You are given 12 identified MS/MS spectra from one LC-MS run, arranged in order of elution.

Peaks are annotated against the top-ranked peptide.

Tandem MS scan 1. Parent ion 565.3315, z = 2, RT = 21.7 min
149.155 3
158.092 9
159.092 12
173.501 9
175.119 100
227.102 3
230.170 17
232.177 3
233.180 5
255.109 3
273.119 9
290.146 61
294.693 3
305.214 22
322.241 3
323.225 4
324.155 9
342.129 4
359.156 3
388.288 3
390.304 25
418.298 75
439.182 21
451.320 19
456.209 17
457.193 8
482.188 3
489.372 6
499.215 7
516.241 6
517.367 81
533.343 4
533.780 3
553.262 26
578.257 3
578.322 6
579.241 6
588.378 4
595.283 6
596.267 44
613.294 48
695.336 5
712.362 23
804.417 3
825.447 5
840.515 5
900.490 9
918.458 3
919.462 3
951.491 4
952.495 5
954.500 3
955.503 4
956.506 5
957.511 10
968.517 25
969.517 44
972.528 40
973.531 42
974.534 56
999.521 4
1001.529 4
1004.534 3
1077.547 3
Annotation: y1 +R 175.12, y2 +D 290.15, y4 +PE 516.24, y5 +P 613.29, y6 +V 712.36, b1 +[TMTpro]-I 418.30, b2 +V 517.37, b5 +PPE 840.52, y1-NH3 158.09, y2-NH3 273.12, y4-NH3 499.22, y5-H2O 595.28, y5-NH3 596.27, y6-NH3 695.34, a1 390.30, a2 489.37, int(PE) 227.10, int(PPE) 324.16, int(PED) 342.13, int(PPED) 439.18, intact tag 305.21
Best candidate: [TMTpro]-IVPPEDR, 98%

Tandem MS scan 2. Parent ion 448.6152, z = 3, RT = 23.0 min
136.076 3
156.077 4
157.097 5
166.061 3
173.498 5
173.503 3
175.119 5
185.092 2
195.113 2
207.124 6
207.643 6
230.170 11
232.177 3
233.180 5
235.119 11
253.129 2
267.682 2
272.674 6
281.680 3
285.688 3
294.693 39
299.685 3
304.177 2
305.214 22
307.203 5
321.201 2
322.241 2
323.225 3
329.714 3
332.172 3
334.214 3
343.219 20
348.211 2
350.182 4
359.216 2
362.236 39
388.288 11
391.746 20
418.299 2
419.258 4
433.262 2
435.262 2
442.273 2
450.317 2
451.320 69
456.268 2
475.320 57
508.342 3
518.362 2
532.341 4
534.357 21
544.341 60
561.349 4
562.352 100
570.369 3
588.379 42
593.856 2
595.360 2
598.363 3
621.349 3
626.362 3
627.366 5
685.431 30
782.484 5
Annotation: y1 +K[TMTpro] 451.32, y2 +H 588.38, y2++ 294.69, y3 +P 685.43, y3++ 343.22, y4 +P 782.48, y4++ 391.75, y5++ +S 435.26, b1 +[TMTpro]-G 362.24, b2 +L 475.32, b3 +S 562.35, y2-H2O 570.37, b3-H2O 544.34, a3 534.36, int(SP-CO) 157.10, int(SP) 185.09, int(PP) 195.11, int(PH-CO) 207.12, int(PH) 235.12, int(PPH) 332.17, intact tag 305.21
Best candidate: [TMTpro]-GLSPPHK[TMTpro], 99%

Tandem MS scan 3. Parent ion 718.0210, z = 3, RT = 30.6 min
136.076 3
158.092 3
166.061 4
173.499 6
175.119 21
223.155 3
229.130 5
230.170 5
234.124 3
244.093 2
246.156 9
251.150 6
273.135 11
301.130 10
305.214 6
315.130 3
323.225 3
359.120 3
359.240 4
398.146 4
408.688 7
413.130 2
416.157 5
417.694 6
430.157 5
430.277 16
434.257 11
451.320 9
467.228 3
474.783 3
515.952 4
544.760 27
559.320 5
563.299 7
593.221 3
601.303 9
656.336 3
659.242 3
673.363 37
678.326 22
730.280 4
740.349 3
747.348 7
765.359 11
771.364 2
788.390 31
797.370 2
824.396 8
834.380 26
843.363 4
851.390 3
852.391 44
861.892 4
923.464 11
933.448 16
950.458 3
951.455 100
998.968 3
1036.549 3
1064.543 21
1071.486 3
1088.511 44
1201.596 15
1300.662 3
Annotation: y1 +R 175.12, y2 +A 246.16, y3 +I 359.24, y4 +A 430.28, y5 +E 559.32, y6 +N 673.36, y7 +D 788.39, y9 +HY 1088.51, y9++ 544.76, y11 +VI 1300.66, b1 +[TMTpro]-E 434.26, b2 +E 563.30, b3 +D 678.33, b4 +S 765.36, b5 +S 852.39, b6 +V 951.46, b7 +I 1064.54, b8 +H 1201.60, b8++ 601.30, b10++ +YD 740.35, b11++ +N 797.37, b12++ +E 861.89, y1-NH3 158.09, y2-NH3 229.13, y6-NH3 656.34, y7-NH3 771.36, y8-H2O++ 467.23, y9-NH3 1071.49, y15-NH3++ 851.39, b4-H2O 747.35, b5-H2O 834.38, b6-H2O 933.45, a5 824.40, a6 923.46, a7 1036.55, int(IH-CO) 223.16, int(NE) 244.09, int(IH) 251.15, int(HY-CO) 273.14, int(HY) 301.13, int(NEA) 315.13, int(DNE) 359.12, int(HYD) 416.16, int(DNEA) 430.16, Y immonium 136.08, intact tag 305.21
Best candidate: [TMTpro]-EEDSSVIHYDNEAIAR, 99%

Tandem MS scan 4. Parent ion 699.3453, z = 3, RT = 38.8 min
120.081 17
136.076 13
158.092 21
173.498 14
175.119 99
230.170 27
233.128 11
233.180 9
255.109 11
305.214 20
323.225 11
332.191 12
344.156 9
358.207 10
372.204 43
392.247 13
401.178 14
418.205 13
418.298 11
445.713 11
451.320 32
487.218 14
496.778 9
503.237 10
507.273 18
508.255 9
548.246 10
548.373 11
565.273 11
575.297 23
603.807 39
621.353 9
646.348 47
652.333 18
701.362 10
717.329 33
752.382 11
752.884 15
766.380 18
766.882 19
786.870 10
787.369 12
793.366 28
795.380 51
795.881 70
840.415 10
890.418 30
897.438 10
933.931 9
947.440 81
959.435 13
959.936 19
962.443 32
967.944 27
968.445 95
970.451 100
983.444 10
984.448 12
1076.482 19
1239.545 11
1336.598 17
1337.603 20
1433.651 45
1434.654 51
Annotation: y1 +R 175.12, y4 +GGE 418.21, y5 +F 565.27, y7 +PM 793.37, y8 +P 890.42, y8++ 445.71, y9 +G 947.44, y10 +E 1076.48, y11 +Y 1239.55, y12 +P 1336.60, y13 +P 1433.65, y13++ 717.33, y14++ +R 795.38, b1 +[TMTpro]-S 392.25, b2 +D 507.27, b3++ +R 332.19, b7++ 575.30, b8++ +G 603.81, b9++ +P 652.33, b11++ +PM 766.38, y1-NH3 158.09, y3-NH3 344.16, y4-NH3 401.18, y5-NH3 548.25, y14-NH3++ 786.87, b3-NH3 646.35, b4-NH3++ 372.20, int(PPYE) 487.22, F immonium 120.08, Y immonium 136.08, intact tag 305.21, b11++ 13C 766.88, y14-NH3++ 13C 787.37, y14++ 13C 795.88, y12 13C 1337.60, y13 13C 1434.65
Best candidate: [TMTpro]-SDRPPYEGPPMFGGER, 99%

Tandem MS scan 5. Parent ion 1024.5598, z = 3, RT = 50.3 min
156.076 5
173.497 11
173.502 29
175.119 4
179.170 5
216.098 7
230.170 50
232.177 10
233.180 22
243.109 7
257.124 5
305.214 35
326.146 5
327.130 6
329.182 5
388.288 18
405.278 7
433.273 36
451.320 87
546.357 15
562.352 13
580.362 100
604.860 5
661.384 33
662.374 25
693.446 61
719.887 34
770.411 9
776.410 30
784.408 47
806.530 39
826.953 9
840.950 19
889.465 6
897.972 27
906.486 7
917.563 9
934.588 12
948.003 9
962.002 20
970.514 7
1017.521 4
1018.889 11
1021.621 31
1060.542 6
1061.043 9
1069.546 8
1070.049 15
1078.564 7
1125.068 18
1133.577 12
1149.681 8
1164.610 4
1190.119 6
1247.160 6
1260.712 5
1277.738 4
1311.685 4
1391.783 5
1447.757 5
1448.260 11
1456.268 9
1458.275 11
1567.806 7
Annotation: y1 +K[TMTpro] 451.32, y2 +E 580.36, y3 +I 693.45, y4 +L 806.53, y5 +Q 934.59, y6 +S 1021.62, y7 +Q 1149.68, y8 +Q 1277.74, y9 +N 1391.78, b1 +[TMTpro]-Q 433.27, b2 +L 546.36, b3 +D 661.38, b4 +D 776.41, b5++ +K[TMTpro] 604.86, b6++ +D 662.37, b7++ +D 719.89, b8 +E 1567.81, b8++ 784.41, b9++ +I 840.95, b10++ +N 897.97, b11++ +Q 962.00, b13++ +QS 1069.55, b14++ +Q 1133.58, b15++ +L 1190.12, y2-H2O 562.35, y5-NH3 917.56, y8-NH3 1260.71, y17-NH3++ 1311.69, b10-NH3++ 889.47, b12-NH3++ 1017.52, b13-H2O++ 1060.54, b14-NH3++ 1125.07, a1 405.28, p-NH3+++ 1018.89, int(QS) 216.10, int(NQ) 243.11, int(QQ) 257.12, int(SQL) 329.18, intact tag 305.21, b13-H2O++ 13C 1061.04, b13++ 13C 1070.05
Best candidate: [TMTpro]-QLDDK[TMTpro]DDEINQQSQLIEK[TMTpro], 99%

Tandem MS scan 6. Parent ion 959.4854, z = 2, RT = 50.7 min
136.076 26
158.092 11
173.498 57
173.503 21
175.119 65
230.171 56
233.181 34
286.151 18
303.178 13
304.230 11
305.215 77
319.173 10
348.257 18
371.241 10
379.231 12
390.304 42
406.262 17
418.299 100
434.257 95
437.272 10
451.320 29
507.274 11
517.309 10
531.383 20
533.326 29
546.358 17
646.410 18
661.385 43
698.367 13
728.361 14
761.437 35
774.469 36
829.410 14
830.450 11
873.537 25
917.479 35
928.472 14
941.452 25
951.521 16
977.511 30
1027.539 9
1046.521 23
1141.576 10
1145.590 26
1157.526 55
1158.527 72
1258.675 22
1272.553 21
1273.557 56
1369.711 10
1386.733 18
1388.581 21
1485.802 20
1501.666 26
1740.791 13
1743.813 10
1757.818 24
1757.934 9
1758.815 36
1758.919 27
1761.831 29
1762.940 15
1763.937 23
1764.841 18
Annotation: y1 +R 175.12, y2 +Q 303.18, y4 +TI 517.31, y7 +YTC[Carbamidomethyl] 941.45, y9 +SE 1157.53, y10 +D 1272.55, b1 +[TMTpro]-L 418.30, b2 +L 531.38, b3 +D 646.41, b4 +D 761.44, b6 +SE 977.51, y1-NH3 158.09, y2-NH3 286.15, a1 390.30, Y immonium 136.08, intact tag 305.22, y9 13C 1158.53
Best candidate: [TMTpro]-LLDDSEYTC[Carbamidomethyl]TIQR, 99%

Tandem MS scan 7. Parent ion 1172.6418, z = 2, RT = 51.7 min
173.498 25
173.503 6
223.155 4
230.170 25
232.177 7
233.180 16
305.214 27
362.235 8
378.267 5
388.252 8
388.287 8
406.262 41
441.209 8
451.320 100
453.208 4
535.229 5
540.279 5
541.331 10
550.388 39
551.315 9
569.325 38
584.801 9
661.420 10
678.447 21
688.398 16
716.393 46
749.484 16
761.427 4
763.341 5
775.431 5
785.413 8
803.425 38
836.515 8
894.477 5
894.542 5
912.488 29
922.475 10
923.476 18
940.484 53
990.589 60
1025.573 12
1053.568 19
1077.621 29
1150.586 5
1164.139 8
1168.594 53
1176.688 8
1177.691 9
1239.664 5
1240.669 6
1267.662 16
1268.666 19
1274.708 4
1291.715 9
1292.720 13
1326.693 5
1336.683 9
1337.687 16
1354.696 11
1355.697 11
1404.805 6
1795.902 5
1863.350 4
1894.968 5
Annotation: y1 +K[TMTpro] 451.32, y2 +V 550.39, y3 +Q 678.45, y4 +A 749.48, y5 +S 836.52, y7 +PG 990.59, y8 +S 1077.62, y9 +V 1176.69, y10 +D 1291.72, y11 +I 1404.81, b1 +[TMTpro]-T 406.26, b2 +Y 569.33, b3 +F 716.39, b4 +S 803.43, b5 +H 940.48, b6 +I 1053.57, b7 +D 1168.59, b8 +V 1267.66, b9 +S 1354.70, y3-NH3 661.42, b2-H2O 551.32, b4-H2O 785.41, b5-H2O 922.48, b7-H2O 1150.59, b9-H2O 1336.68, a1 378.27, a2 541.33, a3 688.40, a4 775.43, a5 912.49, a6 1025.57, a8 1239.66, a9 1326.69, p-NH3++ 1164.14, int(PGSAQ) 441.21, int(SHID) 453.21, int(YFSH) 535.23, int(PGSAQV) 540.28, intact tag 305.21, y9 13C 1177.69, a8 13C 1240.67, b8 13C 1268.67, y10 13C 1292.72, b9 13C 1355.70
Best candidate: [TMTpro]-TYFSHIDVSPGSAQVK[TMTpro], 99%

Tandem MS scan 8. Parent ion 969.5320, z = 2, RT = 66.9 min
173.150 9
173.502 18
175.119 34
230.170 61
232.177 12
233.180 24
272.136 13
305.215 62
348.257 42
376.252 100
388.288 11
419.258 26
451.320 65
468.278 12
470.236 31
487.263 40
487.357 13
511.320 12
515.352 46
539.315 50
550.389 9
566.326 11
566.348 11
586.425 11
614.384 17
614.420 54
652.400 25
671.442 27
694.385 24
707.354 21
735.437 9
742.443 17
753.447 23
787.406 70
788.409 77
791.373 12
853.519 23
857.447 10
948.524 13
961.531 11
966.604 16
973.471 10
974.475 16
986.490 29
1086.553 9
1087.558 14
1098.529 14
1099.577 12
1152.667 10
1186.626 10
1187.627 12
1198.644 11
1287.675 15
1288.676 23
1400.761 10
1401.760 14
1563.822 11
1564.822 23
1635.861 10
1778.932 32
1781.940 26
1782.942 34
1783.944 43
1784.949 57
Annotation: y1 +R 175.12, y4 +PTN 487.26, y7 +QAT 787.41, y9 +AD 973.47, y10 +L 1086.55, b1 +[TMTpro]-A 376.25, b2 +Y 539.32, b3 +L 652.40, b4 +T 753.45, y2-NH3 272.14, y4-NH3 470.24, b4-H2O 735.44, a1 348.26, a2 511.32, intact tag 305.22
Best candidate: [TMTpro]-AYLTVLADQATPTNR, 99%

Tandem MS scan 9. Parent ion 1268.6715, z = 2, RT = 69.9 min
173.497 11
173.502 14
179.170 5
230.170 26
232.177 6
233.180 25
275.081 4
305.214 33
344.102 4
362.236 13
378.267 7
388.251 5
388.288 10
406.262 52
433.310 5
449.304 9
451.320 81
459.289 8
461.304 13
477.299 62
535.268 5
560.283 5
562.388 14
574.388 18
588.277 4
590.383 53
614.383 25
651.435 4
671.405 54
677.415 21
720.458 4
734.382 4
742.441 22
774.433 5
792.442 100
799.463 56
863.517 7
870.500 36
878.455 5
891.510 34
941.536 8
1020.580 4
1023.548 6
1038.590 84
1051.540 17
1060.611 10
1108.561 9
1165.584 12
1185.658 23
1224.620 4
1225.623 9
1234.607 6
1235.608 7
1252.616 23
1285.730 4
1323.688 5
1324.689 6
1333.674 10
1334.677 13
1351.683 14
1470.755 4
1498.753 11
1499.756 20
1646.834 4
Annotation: y1 +K[TMTpro] 451.32, y2 +Y 614.38, y3 +G 671.41, y4 +A 742.44, y5 +G 799.46, y6 +A 870.50, y7 +A 941.54, y8 +P 1038.59, y9 +F 1185.66, b1 +[TMTpro]-T 406.26, b2 +A 477.30, b3 +L 590.38, b4 +S 677.42, b5 +D 792.44, b6 +V 891.51, b7 +C[Carbamidomethyl] 1051.54, b8 +G 1108.56, b9 +G 1165.58, b10 +S 1252.62, b11 +V 1351.68, b12 +F 1498.75, y1-H2O 433.31, b2-H2O 459.29, b5-H2O 774.43, b10-H2O 1234.61, b11-H2O 1333.67, a1 378.27, a2 449.30, a3 562.39, a6 863.52, a7 1023.55, a10 1224.62, a11 1323.69, a12 1470.76, int(C[Carbamidomethyl]GG) 275.08, intact tag 305.21, b10-H2O 13C 1235.61, a11 13C 1324.69, b11-H2O 13C 1334.68, b12 13C 1499.76
Best candidate: [TMTpro]-TALSDVC[Carbamidomethyl]GGSVFPAAGAGYK[TMTpro], 99%

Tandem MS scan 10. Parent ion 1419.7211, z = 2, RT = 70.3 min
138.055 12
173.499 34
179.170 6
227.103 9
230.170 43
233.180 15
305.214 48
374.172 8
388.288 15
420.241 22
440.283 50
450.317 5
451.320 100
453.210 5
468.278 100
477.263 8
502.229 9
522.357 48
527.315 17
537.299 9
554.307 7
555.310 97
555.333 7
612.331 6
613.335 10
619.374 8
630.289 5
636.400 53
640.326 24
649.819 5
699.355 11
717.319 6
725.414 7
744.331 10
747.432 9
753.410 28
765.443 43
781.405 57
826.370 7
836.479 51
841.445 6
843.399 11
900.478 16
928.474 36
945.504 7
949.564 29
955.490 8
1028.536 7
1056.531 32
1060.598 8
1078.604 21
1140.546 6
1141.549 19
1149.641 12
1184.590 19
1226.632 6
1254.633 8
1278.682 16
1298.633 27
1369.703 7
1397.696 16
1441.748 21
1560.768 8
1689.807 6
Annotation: y1 +K[TMTpro] 451.32, y2 +A 522.36, y3 +N 636.40, y4 +E 765.44, y5 +A 836.48, y6 +L 949.56, y7 +E 1078.60, y8 +A 1149.64, y9 +E 1278.68, y10 +Y 1441.75, b1 +[TMTpro]-Y 468.28, b2 +S 555.31, b4 +PE 781.41, b5 +F 928.47, b6 +Q 1056.53, b7 +Q 1184.59, b8 +N 1298.63, b9 +V 1397.70, b10 +Y 1560.77, b11 +E 1689.81, y3-NH3 619.37, y4-H2O 747.43, y7-H2O 1060.60, b2-H2O 537.30, a1 440.28, a2 527.32, a4 753.41, a5 900.48, a6 1028.54, a9 1369.70, int(PE) 227.10, int(PEF) 374.17, int(PEFQ) 502.23, int(PEFQQ) 630.29, int(PEFQQN) 744.33, intact tag 305.21
Best candidate: [TMTpro]-YSPEFQQNVYEAELAENAK[TMTpro], 99%

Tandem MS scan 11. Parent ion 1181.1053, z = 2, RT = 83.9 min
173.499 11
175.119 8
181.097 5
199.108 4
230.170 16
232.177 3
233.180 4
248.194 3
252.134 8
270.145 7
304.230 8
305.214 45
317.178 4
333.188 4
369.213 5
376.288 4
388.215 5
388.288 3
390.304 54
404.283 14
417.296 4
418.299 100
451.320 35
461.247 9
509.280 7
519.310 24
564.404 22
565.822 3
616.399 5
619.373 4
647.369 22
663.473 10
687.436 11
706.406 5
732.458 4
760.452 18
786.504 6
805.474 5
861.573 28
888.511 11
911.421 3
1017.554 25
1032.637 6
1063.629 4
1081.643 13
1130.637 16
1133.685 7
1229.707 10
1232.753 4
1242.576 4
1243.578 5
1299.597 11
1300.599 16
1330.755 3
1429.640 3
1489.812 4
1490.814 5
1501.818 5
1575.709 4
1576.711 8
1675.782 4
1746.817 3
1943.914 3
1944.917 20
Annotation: y1 +R 175.12, y3 +SA 333.19, y4 +Q 461.25, y8 911.42, y11 +PSF 1242.58, y12 +G 1299.60, y14 +FE 1575.71, y18 1943.91, b1 +[TMTpro]-L 418.30, b3 +PT 616.40, b4 +A 687.44, b5 +V 786.50, b12-H2O 1489.81, a1 390.30, int(PTA-H2O) 252.13, int(PTA) 270.15, int(PTAV) 369.21, intact tag 305.21, y11 13C 1243.58, y12 13C 1300.60, b12-H2O 13C 1490.81, y14 13C 1576.71
Best candidate: [TMTpro]-LPTAVFEGPSFGYTEQSAR, 99%
Probably co-isolated: [TMTpro]-VDQIQEIVTGNPTVIK[TMTpro] (2+, m/z 1181.70): y1 451.32, b2 519.31, y2 564.40, b3 647.37, y3 663.47, b4 760.45, y5 861.57, b5 888.51, b6 1017.55, y7 1032.64, b7 1130.64, y8 1133.69, b8 1229.71, y9 1232.75, b9 1330.76, b11 1501.82

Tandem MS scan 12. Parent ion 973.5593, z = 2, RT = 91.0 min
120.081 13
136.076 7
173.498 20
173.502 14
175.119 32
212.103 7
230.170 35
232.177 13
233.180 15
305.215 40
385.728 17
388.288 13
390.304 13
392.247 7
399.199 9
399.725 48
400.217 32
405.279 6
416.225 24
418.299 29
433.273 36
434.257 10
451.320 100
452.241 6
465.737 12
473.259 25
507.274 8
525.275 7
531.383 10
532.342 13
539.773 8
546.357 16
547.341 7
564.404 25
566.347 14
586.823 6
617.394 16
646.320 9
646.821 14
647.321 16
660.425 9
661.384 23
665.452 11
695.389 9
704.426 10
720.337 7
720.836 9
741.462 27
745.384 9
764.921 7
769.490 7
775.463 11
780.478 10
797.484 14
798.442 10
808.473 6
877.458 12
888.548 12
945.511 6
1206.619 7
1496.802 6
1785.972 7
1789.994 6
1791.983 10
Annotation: y1 +K[TMTpro] 451.32, y2 +D 566.35, y3 +E 695.39, y4 +L 808.47, b1 +[TMTpro]-Q 433.27, b2 +L 546.36, b3 +A 617.39, b4 +S 704.43, b5 +A 775.46, b6 +L 888.55, a1 405.28, Y immonium 136.08, intact tag 305.22
Best candidate: [TMTpro]-QLASALSYLEDK[TMTpro], 99%

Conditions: Species: Rattus norvegicus. The proteins had been digested by trypsin. Fragment spectra were generated by HCD and measured on Orbitrap Fusion.